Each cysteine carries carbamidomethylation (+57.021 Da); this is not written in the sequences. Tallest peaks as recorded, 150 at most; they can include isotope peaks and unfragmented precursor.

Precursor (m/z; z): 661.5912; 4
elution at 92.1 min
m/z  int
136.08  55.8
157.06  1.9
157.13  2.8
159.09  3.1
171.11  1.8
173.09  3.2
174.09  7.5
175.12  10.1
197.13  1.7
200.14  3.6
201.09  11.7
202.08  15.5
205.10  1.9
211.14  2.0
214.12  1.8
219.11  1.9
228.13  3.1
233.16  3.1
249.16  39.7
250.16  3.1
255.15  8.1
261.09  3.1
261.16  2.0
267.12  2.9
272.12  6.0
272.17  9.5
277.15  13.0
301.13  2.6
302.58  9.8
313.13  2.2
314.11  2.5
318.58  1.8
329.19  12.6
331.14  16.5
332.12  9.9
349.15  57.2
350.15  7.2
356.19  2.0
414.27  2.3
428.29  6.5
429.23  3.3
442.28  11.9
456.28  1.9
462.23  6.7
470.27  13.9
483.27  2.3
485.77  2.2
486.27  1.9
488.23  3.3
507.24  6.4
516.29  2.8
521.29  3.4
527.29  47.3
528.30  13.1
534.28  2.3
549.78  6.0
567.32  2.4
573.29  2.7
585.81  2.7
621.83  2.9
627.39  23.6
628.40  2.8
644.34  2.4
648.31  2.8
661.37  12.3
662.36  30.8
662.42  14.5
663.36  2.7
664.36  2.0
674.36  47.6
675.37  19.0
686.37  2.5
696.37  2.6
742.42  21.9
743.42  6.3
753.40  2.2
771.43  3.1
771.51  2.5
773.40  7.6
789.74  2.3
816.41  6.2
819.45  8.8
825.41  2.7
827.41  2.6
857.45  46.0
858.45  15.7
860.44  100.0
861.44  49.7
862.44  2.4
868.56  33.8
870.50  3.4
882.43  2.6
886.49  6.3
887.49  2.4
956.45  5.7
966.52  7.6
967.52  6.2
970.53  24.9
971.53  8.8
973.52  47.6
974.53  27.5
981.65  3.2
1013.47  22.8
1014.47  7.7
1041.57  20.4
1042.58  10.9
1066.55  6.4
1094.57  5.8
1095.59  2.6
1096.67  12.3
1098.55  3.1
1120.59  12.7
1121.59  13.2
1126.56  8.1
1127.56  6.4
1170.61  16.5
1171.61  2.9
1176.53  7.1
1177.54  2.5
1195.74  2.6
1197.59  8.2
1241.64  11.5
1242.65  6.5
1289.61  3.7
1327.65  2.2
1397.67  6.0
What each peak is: 175.12 y1; 272.17 y2; 329.19 y3; 442.28 y4; 627.39 y6; 742.42 y7; 857.45 y8; 429.23 y8^2; 970.53 y9; 485.77 y9^2; 1041.57 y10; 521.29 y10^2; 1170.61 y11; 585.81 y11^2; 1241.64 y12; 789.74 y22^3; 277.15 b2; 1289.61 b11; 255.15 y2-17; 249.16 a2; 272.12 internal-AEA; 488.23 internal-MEAR; 136.08 imm Y; 250.16 a2 13C; 486.27 y9^2 13C; 628.40 y6 13C; 743.42 y7 13C; 858.45 y8 13C; 971.53 y9 13C; 1042.58 y10 13C; 1171.61 y11 13C; 1242.65 y12 13C
Best hit: LYMEARPLEEGLAEAIDDGKIGPR (confidence 99%)
Modified residues: none
Molecular formula: C115H187N31O38S
Theoretical neutral mass: 2642.3374 Da
Precursor error: -0.6 ppm
Explained intensity: 31%
Backbone bonds with an ion: 13 of 23
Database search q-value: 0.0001
Protein match: Elongation factor 2 (KK1_029179, A0A151S2W2)
Species: Cajanus cajan
Measured neutral mass: 2642.336 Da
Residues the ladder does not order: L1-Y2, M3-G11, G19-K20
Looks chimeric with: KVDLPLVGIITR (2+, m/z 662.42): 456.28 b4; 771.51 y7; 868.56 y8; 981.65 y9; 1096.67 y10; 1195.74 y11

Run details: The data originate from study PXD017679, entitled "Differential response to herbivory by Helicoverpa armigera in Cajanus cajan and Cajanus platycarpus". This sample is of Cajanus cajan origin. Experimental condition: material: leaf. The peptides result from digestion with trypsin. Run on Q Exactive HF.